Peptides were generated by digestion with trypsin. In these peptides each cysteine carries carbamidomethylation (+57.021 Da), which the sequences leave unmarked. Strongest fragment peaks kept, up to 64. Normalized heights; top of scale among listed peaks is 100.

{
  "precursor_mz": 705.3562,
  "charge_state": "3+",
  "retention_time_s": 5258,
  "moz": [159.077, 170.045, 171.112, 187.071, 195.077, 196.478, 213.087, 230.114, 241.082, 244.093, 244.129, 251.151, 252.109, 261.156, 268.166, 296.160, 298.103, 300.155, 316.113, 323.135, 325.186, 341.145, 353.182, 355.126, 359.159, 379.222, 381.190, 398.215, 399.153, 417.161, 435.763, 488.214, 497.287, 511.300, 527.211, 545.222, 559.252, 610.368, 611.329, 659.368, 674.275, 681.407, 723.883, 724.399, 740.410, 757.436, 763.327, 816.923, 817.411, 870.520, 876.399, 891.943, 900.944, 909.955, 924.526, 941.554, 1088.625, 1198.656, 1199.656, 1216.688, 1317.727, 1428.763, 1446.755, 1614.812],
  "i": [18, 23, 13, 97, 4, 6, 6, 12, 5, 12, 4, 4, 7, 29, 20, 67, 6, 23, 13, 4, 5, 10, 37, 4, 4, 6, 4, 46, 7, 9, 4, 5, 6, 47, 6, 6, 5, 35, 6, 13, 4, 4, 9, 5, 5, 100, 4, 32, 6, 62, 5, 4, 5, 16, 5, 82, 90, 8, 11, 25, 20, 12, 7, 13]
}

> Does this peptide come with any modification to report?
Yes. Mods: cyclisation to pyroglutamate on the N-terminus.

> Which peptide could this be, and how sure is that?
#1 (-17.03)-QALGEGEETQFAIFVLHNK (confident, 99%)

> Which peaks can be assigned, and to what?
261.156 is y2, 398.215 is y3, 511.300 is y4, 610.368 is y5, 757.436 is y6, 379.222 is y6^2, 870.520 is y7, 435.763 is y7^2, 941.554 is y8, 1088.625 is y9, 1216.688 is y10, 1317.727 is y11, 659.368 is y11^2, 723.883 is y12^2, 816.923 is y14^2, 909.955 is y16^2, 296.160 is b3, 353.182 is b4, 244.129 is y2-NH3, 381.190 is y3-NH3, 740.410 is y6-NH3, 924.526 is y8-NH3, 1199.656 is y10-NH3, 1428.763 is y12-H2O, 1614.812 is y14-H2O, 900.944 is y16-H2O^2, 268.166 is a3, 325.186 is a4, 159.077 is internal-GE-CO, 171.112 is internal-LG, 187.071 is internal-GE, 230.114 is internal-TQ, 244.093 is internal-GEG, 251.151 is internal-LH, 252.109 is internal-HN, 298.103 is internal-EGE-H2O, 300.155 is internal-LGE, 316.113 is internal-EGE, 341.145 is internal-ETQ-H2O, 359.159 is internal-ETQ, 417.161 is internal-GEET, 497.287 is internal-FVLH

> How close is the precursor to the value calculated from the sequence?
With a calculated m/z of 705.3566, the error comes to -0.6 ppm.

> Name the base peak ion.
For m/z 757.436, the assignment is y6: the last 6 residues (FVLHNK), charge 1+.

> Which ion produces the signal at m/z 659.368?
m/z 659.368 is identified as y11^2, representing the last 11 residues (TQFAIFVLHNK), charge 2+.